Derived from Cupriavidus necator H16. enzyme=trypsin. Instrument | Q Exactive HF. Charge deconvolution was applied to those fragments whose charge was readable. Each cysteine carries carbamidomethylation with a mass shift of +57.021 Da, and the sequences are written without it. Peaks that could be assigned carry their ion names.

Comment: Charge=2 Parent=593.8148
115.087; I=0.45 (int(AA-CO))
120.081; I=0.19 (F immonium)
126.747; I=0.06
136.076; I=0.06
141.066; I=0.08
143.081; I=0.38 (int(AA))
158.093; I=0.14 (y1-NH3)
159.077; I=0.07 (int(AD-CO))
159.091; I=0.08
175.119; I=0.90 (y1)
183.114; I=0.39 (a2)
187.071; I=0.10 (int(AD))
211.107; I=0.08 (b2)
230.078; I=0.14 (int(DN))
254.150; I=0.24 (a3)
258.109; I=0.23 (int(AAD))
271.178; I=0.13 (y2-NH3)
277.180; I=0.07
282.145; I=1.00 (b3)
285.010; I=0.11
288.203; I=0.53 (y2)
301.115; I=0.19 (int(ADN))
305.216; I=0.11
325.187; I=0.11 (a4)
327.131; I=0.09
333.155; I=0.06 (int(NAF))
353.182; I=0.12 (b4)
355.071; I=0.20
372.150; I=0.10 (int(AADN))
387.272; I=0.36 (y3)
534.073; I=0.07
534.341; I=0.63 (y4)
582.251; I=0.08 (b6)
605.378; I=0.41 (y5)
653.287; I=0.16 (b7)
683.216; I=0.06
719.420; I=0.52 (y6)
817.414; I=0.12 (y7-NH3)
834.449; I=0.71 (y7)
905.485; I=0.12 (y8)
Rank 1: (pyro)-QVAADNAFVLR
Estimated probability: 0.99
Modified residues: cyclisation to pyroglutamate on the N-terminus; Theoretical neutral mass: 1185.6142 Da; Error: +0.7 ppm; Bonds covered: 9 of 10; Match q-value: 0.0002; From protein: Ferric uptake regulation protein (fur, Q0K502); Location: 122-132; Precursor neutral mass: 1185.615 Da